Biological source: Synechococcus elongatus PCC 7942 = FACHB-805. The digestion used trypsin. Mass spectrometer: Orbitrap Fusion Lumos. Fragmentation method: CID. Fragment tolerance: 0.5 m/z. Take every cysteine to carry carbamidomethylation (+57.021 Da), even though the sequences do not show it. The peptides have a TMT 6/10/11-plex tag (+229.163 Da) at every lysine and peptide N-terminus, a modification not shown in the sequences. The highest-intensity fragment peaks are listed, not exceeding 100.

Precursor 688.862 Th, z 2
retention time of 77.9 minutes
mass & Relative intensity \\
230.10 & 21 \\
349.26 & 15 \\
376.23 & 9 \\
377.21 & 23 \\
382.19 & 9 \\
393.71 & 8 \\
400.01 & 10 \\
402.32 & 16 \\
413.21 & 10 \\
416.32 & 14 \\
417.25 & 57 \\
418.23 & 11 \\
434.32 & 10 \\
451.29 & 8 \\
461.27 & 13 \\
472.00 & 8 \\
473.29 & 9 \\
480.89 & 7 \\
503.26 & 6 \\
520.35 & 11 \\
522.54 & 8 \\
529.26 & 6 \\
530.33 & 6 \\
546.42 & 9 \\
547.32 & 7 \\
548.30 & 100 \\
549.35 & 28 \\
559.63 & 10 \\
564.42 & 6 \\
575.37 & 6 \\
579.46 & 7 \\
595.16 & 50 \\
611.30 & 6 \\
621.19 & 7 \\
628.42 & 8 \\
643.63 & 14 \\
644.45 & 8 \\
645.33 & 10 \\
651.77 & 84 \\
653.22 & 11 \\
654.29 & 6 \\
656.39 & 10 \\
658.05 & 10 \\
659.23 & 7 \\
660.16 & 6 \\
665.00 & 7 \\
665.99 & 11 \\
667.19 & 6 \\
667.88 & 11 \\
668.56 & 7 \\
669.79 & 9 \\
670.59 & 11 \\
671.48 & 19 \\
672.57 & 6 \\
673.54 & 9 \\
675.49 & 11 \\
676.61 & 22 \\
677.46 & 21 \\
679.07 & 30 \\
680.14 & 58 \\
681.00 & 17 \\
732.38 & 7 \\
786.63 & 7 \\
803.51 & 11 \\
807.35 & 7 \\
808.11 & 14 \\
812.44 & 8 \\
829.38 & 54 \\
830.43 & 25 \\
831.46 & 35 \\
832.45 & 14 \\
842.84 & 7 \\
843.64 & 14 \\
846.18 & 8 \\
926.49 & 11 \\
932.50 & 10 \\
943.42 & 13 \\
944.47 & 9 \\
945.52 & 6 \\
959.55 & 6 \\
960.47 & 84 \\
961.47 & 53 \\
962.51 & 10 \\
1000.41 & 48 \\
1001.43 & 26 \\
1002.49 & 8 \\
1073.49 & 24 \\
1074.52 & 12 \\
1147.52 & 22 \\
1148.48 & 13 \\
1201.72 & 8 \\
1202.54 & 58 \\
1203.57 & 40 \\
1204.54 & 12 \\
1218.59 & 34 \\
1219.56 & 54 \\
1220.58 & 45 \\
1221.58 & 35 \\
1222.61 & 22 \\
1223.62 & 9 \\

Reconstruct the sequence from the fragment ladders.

A neutral mass of 1375.709 Da follows from the precursor at m/z 688.862 with charge 2+.

Beginning at water plus a proton (19.018), read the y ions from the C-terminus:
y(n) 417.25: +398.23 = residues not identified by this step
y(n) 732.38: +315.13 = possibly E + W
y(n) 829.38: +97.00 = P
y(n) 943.42: +114.04 = N
y(n) 1000.41: +56.99 = G
From: last y ion; to: whole peptide (MH+); difference: 376.31 = F with the terminal +229.16

Stepping through the b ions from the N-terminus, beginning from a proton (1.007):
b1 377.21: +376.20 = F with the terminal +229.16
b2 434.32: +57.11 = G
b3 548.30: +113.98 = N
b4 645.33: +97.03 = P
b5 831.46: +186.13 = W
b6 960.47: +129.01 = E
b7 1073.49: +113.02 = L/I
b8 1202.54: +129.05 = E
From: last b ion; to: whole peptide (MH+ - H2O); difference: 156.17 = R

The matching sequence is FGNPWELER, which has a calculated mass of 1375.709 Da. Telling L from I takes more than these masses.

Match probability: 99%
Assigned peaks:
a1 349.26
b1 377.21
b2-H2O 416.32
y3 417.25
y3 isotope 418.23
b2 434.32
a3 520.35
y4-NH3 529.26
b3 548.30
b3 isotope 549.35
b4-NH3 628.42
b4 645.33
precursor-H2O²⁺ 680.14
y5 732.38
y6 829.38
y6 isotope 830.43
b5 831.46
b5 isotope 832.45
a6 932.50
y7 943.42
y7 isotope 944.47
b6 960.47
b6 isotope 961.47
y8 1000.41
y8 isotope 1001.43
b7 1073.49
b7 isotope 1074.52
b8 1202.54
b8 isotope 1203.57